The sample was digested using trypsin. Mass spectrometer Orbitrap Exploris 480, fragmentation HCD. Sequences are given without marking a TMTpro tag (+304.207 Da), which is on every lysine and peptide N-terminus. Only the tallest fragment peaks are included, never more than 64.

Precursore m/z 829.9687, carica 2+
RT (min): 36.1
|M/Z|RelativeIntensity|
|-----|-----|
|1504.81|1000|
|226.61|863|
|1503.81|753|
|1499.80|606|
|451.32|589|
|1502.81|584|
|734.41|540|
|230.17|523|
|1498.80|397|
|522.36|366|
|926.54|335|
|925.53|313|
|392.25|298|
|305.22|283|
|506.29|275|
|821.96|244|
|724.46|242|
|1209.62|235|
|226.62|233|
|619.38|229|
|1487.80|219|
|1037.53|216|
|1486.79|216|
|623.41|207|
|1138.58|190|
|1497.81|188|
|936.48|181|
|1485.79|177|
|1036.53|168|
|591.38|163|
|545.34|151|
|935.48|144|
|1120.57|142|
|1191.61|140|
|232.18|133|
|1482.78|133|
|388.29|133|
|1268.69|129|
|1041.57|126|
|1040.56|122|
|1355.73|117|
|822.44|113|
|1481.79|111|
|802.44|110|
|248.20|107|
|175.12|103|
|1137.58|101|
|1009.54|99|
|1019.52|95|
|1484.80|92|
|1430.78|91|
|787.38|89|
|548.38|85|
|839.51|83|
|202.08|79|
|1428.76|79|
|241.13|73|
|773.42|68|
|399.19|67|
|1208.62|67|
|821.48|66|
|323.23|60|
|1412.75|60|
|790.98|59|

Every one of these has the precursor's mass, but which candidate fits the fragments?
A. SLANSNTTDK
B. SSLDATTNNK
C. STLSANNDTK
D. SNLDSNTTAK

D; SNLDSNTTAK. Matches (b and y ions) = 3 for A, 3 for B, 3 for C and 14 for D.

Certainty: 0.99
Assigned peaks: 305.22 = whole tag, 392.25 = b1, 451.32 = y1, 506.29 = b2, 522.36 = y2, 591.38 = a3, 619.38 = b3, 623.41 = y3, 724.46 = y4, 734.41 = b4, 821.48 = y5-NH3, 925.53 = y6, 926.54 = y6 isotope, 935.48 = b6, 1036.53 = b7, 1037.53 = b7 isotope, 1040.56 = y7, 1041.57 = y7 isotope, 1137.58 = b8, 1208.62 = b9